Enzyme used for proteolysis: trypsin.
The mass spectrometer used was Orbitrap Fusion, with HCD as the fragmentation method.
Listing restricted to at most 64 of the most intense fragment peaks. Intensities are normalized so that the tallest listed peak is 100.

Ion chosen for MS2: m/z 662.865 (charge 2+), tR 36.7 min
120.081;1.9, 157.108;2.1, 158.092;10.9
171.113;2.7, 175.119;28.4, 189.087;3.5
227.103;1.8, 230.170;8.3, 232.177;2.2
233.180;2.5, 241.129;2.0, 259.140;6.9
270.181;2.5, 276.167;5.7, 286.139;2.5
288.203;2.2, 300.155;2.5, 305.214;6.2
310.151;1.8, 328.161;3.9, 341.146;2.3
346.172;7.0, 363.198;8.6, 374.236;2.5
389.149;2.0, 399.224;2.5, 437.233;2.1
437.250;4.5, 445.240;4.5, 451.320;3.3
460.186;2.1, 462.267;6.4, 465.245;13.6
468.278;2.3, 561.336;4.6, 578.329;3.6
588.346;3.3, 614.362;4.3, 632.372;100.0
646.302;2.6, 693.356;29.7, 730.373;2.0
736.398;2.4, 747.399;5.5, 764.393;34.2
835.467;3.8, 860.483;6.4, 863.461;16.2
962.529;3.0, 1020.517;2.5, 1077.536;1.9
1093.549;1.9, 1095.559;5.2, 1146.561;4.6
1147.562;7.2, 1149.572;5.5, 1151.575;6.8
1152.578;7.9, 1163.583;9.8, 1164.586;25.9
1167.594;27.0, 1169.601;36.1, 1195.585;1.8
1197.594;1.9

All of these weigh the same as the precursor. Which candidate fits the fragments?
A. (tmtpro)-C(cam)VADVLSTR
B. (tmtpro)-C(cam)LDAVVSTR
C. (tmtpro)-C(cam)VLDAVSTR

It is B, (tmtpro)-C(cam)LDAVVSTR. Series b and y, matched ions: 6 for A, 14 for B and 8 for C.

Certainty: 99%
Assigned peaks: 175.12 y1; 276.17 y2; 363.20 y3; 462.27 y4; 561.34 y5; 632.37 y6; 747.40 y7; 860.48 y8; 465.25 b1; 578.33 b2; 693.36 b3; 764.39 b4; 863.46 b5; 962.53 b6; 157.11 y1-H2O; 158.09 y1-NH3; 259.14 y2-NH3; 346.17 y3-NH3; 445.24 y4-NH3; 614.36 y6-H2O; 730.37 y7-NH3; 437.25 a1; 736.40 a4; 835.47 a5; 171.11 int(AV); 189.09 int(ST); 270.18 int(AVV); 286.14 int(DAV); 300.16 int(LDA); 399.22 int(LDAV); 305.21 cleaved tag